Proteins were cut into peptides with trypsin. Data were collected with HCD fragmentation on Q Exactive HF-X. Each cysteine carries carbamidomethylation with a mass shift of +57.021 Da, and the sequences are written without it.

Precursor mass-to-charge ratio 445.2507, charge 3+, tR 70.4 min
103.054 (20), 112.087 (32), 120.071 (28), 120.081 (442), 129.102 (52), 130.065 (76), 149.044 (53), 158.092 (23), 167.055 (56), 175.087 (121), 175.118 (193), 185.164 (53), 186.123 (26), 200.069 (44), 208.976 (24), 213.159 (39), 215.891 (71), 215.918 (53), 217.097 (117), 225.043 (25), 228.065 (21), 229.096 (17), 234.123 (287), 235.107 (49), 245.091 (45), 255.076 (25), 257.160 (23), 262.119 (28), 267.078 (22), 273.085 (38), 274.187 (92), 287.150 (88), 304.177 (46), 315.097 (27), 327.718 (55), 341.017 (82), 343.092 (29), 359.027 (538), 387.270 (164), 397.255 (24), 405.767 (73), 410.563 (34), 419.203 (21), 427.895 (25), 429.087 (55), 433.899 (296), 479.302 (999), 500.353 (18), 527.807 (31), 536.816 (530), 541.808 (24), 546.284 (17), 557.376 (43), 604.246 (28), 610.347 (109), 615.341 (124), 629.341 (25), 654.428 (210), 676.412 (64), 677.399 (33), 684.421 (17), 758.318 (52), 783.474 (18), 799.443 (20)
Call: not identified
Measured neutral mass: 1332.730 Da